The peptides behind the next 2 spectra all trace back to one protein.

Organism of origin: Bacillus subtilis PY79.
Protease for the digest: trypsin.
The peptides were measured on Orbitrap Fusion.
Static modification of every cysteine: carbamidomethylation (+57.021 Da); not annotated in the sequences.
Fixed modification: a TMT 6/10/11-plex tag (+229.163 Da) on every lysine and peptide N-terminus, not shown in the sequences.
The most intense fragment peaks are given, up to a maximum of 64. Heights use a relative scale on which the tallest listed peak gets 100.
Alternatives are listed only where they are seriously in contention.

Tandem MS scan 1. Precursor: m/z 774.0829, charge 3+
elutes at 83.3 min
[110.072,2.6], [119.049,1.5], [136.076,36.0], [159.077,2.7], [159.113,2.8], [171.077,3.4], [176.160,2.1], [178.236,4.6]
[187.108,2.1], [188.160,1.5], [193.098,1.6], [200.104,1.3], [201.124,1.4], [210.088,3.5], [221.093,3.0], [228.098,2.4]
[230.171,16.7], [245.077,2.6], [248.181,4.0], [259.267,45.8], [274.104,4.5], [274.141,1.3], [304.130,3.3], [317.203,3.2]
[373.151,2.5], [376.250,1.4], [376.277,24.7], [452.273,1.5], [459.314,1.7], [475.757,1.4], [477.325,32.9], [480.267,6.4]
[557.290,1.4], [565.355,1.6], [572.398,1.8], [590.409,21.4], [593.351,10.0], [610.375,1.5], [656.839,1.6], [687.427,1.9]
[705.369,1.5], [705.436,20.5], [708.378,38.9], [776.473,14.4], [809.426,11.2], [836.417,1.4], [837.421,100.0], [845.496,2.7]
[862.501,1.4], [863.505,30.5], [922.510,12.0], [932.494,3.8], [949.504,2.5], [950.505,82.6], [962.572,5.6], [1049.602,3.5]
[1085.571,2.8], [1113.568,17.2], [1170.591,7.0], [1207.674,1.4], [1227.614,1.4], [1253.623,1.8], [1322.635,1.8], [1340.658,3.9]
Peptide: SYLDELYGTSVSADLTK (very strong)
Assigned peaks: 376.277 [y1] | 477.325 [y2] | 590.409 [y3] | 705.436 [y4] | 776.473 [y5] | 863.505 [y6] | 962.572 [y7] | 1049.602 [y8] | 1207.674 [y10] | 317.203 [b1] | 480.267 [b2] | 593.351 [b3] | 708.378 [b4] | 837.421 [b5] | 950.505 [b6] | 1113.568 [b7] | 1170.591 [b8] | 459.314 [y2-18] | 572.398 [y3-18] | 687.427 [y4-18] | 845.496 [y6-18] | 932.494 [b6-18] | 1253.623 [b9-18] | 1340.658 [b10-18] | 452.273 [a2] | 565.355 [a3] | 809.426 [a5] | 922.510 [a6] | 1085.571 [a7] | 159.077 [int. GT] | 159.113 [int. SV-28] | 187.108 [int. SV] | 193.098 [int. YG-28] | 221.093 [int. YG] | 245.077 [int. DE] | 274.104 [int. SAD] | 274.141 [int. SVS] | 136.076 [imm Y] | 230.171 [intact tag]

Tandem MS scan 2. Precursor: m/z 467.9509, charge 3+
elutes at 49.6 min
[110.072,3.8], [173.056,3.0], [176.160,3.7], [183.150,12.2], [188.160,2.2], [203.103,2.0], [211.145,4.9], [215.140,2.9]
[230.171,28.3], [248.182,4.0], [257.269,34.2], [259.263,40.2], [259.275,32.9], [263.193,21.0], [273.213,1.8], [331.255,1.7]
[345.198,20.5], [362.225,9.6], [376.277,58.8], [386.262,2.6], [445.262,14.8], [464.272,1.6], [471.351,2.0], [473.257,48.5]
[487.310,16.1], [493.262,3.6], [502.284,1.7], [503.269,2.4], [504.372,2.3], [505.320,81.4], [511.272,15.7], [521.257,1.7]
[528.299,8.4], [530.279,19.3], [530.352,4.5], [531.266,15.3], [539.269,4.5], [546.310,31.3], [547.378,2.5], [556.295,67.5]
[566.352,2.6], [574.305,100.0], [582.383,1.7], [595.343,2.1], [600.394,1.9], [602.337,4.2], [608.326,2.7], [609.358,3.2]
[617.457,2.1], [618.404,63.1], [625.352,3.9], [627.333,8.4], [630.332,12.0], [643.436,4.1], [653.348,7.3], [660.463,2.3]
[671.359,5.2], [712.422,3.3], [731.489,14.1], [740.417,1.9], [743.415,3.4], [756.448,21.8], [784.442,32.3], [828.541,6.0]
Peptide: DQTPLLEK (very strong)
Assigned peaks: 376.277 [y1] | 505.320 [y2] | 618.404 [y3] | 731.489 [y4] | 828.541 [y5] | 345.198 [b1] | 473.257 [b2] | 574.305 [b3] | 671.359 [b4] | 784.442 [b5] | 487.310 [y2-18] | 600.394 [y3-18] | 556.295 [b3-18] | 653.348 [b4-18] | 445.262 [a2] | 546.310 [a3] | 756.448 [a5] | 183.150 [int. PL-28] | 211.145 [int. PL] | 230.171 [intact tag]

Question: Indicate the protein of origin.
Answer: Probable inactive metalloprotease YmfF (ymfF, O31764).

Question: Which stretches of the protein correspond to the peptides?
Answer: SYLDELYGTSVSADLTK (67-83), DQTPLLEK (104-111).

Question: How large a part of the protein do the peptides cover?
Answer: The peptides include 25 of the 426 residues of the protein (6%).